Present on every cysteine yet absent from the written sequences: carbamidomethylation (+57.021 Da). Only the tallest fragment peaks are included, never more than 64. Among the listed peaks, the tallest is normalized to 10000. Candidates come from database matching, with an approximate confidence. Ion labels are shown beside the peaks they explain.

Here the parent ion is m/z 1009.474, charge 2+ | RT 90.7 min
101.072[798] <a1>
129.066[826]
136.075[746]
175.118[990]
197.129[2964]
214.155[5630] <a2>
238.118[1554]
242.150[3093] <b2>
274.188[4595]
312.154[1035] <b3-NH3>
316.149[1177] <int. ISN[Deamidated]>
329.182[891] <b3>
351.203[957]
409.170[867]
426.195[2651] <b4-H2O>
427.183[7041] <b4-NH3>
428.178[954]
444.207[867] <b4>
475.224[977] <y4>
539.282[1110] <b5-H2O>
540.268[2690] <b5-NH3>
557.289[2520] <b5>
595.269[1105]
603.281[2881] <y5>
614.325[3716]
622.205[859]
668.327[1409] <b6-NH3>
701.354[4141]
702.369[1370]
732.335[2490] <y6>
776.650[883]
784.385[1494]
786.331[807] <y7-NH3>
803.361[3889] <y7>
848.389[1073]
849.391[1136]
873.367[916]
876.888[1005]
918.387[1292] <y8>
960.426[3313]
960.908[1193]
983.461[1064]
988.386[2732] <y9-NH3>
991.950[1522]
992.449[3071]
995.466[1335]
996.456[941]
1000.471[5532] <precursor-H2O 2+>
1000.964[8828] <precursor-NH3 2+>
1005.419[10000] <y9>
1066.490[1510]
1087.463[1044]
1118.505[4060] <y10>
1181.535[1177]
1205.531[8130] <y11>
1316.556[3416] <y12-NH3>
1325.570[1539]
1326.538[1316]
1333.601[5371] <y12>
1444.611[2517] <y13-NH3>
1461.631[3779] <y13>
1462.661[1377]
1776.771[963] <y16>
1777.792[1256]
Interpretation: QISN[Deamidated]LQQSISDAEQRGEN (confidence 98%)
Mods: deamidation on N4
Molecular formula: C80H132N26O35
Calculated mass: 2016.9348 Da
Intensity explained: 65%
Protein's organism: Homo sapiens
Measured neutral mass: 2016.933 Da

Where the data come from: Organism of origin: Homo sapiens. The sample: method: Q Exactive, LC-MS/MS. Which fragmentation method? HCD.